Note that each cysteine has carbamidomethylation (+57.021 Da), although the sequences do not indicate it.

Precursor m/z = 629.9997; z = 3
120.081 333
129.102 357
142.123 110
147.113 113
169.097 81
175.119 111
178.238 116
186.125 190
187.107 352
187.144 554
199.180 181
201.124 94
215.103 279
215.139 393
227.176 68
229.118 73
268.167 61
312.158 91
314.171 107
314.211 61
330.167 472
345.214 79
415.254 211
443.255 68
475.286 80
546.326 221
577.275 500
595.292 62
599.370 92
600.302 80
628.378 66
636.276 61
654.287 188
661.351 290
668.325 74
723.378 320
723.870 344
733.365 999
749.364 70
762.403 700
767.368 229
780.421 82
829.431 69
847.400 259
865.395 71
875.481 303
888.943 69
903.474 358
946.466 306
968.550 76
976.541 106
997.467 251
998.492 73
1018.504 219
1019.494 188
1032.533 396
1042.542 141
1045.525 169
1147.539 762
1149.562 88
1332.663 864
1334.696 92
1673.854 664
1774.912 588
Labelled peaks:
y1	175.119
y4	577.275
y6	733.365
y8	903.474
y9	1018.504
y10	1147.539
y12	1332.663
y13(2+)	723.378
y15	1673.854
y16	1774.912
b2	215.139
b3	330.167
b4	443.255
b10	1042.542
y7-NH3	829.431
b3-H2O	312.158
a2	187.144
a4	415.254
int(GK)	186.125
int(II-CO)	199.180
int(DI-CO)	201.124
int(II)	227.176
int(DI)	229.118
Matches:
- ITDIIGKEDGLGVECLR [0.99]
PTMs: only the fixed ones | Theoretical neutral mass: 1886.9772 Da | Mass error: +0.1 ppm | Matched intensity: 53% | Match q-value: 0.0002 | Observed mass: 1886.977 Da

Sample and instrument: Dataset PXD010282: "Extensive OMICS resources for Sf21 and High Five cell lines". The study's record names Spodoptera frugiperda and Trichoplusia ni. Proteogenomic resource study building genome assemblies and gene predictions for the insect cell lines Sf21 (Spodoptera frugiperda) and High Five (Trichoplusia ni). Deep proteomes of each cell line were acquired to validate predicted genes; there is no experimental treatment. Experimental condition: strain: High Five; material: cells; extract: tryptic peptides, high pH reversed-phase prefractionated; method: MaxQuant Andromeda peak list, HCD FTMS. Digestion protease: trypsin. Peaks come from MaxQuant's processed lists, in which most multiply charged fragments are given as 1+.